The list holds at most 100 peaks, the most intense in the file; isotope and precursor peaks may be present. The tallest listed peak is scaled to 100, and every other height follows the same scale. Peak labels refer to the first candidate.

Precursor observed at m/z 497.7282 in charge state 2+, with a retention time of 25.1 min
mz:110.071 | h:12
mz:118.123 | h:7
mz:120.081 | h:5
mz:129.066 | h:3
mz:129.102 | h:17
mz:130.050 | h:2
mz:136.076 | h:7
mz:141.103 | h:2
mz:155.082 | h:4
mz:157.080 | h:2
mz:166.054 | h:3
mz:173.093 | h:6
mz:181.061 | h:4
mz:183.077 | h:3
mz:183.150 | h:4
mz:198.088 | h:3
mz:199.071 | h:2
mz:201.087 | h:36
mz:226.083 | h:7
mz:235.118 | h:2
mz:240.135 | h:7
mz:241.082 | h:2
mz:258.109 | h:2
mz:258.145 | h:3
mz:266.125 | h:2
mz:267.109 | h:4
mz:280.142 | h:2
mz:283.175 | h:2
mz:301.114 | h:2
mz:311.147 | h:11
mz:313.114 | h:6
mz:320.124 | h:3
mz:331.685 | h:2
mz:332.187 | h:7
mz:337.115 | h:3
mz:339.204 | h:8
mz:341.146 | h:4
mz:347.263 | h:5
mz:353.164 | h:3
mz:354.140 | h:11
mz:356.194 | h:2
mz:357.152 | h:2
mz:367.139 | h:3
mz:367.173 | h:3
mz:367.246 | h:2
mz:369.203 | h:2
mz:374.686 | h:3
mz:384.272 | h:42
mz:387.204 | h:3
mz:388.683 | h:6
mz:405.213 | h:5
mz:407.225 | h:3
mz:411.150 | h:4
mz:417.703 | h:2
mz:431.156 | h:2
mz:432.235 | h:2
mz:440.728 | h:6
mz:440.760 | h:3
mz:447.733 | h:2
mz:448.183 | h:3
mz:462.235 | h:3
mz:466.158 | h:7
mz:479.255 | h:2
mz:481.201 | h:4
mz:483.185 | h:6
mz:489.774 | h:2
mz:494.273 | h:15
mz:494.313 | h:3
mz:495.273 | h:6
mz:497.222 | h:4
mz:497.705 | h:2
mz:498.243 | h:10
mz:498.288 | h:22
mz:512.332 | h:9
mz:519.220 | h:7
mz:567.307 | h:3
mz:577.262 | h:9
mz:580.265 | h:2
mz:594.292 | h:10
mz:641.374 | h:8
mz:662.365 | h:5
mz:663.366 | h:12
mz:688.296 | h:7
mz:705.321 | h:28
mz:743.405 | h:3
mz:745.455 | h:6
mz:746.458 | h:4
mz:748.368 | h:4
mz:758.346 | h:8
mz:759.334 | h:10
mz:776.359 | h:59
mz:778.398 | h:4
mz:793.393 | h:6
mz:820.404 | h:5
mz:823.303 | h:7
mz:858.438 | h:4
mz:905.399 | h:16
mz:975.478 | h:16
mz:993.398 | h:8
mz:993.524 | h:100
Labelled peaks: b2 = 258.145 | b3 = 405.213 | b4 = 462.235 | b5 = 577.262 | b6 = 705.321 | b6++ = 353.164 | b7 = 776.359 | b7++ = 388.683 | b8 = 905.399 | y2-H2O = 201.087 | b2-H2O = 240.135 | b3-H2O = 387.204 | b6-NH3 = 688.296 | b7-H2O = 758.346 | b7-NH3 = 759.334 | a7 = 748.368 | int(GDQ) = 301.114 | int(FGD) = 320.124 | int(FGDQ) = 448.183 | Imm-F = 120.081
Peptide matches:
* KEFGDQAEA	99%
Mods: none | Formula: C42H63N11O17 | Precursor error: +1.5 ppm | Explained intensity: 29% | Bond coverage: 7 of 8 | Taxon: Homo sapiens | Neutral mass: 993.442 Da | Order not fixed by the main ion series: K1-E2

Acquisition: Origin (species): Homo sapiens. Recorded for this sample: material: primary tumor tissue (large intestine); clinical group: colorectal adenocarcinoma; extract: HLA class I peptides (W6/32 immunoprecipitation). The peptides under study were measured in the absence of a protease digestion step. Mass spectrometer used: Orbitrap Ascend.